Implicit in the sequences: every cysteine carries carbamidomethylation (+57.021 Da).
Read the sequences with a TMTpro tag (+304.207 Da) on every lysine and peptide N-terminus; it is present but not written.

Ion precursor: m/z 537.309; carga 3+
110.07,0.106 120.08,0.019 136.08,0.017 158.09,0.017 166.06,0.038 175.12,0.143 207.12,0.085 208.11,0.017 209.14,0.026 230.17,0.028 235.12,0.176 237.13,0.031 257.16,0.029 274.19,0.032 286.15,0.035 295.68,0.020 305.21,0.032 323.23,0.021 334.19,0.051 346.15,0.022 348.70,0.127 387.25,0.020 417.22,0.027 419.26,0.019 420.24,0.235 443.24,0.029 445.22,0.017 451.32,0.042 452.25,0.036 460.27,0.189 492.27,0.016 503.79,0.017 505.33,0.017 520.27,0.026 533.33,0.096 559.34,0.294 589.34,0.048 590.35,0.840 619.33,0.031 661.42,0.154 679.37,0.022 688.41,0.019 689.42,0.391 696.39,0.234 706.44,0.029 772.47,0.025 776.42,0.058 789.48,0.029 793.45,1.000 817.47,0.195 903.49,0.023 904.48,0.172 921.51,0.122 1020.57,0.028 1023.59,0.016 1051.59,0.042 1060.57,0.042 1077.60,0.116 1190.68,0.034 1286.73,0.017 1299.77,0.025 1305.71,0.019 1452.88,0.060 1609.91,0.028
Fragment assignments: 110.07 imm. H, 158.09 y1-NH3+, 175.12 y1+, 207.12 int PH-CO, 209.14 int HV-CO, 235.12 int PH, 237.13 int HV, 257.16 y2-NH3+, 274.19 y2+, 286.15 int VW, 305.21 intact tag, 334.19 int PHV, 348.70 y5++, 420.24 b1+, 443.24 y3-NH3+, 460.27 y3+, 505.33 a2+, 520.27 int PHVW, 533.33 b2+, 559.34 y4+, 590.35 b3+, 619.33 int PHVWV, 661.42 a4+, 679.37 y5-NH3+, 689.42 b4+, 696.39 y5+, 776.42 y6-NH3+, 789.48 a5+, 793.45 y6+, 817.47 b5+, 904.48 y7-NH3+, 921.51 y7+, 1020.57 y8+, 1023.59 a7+, 1051.59 b7+, 1060.57 y9-NH3+, 1077.60 y9+, 1190.68 y10+, 1609.91 parent+
ID: DIGVQPHVWVR
Assignment confidence: confident
Modifications: only the fixed ones
Formula: C68[13C]7H117N19[15N]2O18
Share of listed intensity explained: 89%
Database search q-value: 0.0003

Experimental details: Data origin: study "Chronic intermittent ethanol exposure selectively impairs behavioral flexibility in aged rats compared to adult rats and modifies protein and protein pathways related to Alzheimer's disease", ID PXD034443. Taxon: Rattus norvegicus. The protein sample was treated with trypsin for digestion. Instrument | Q Exactive HF.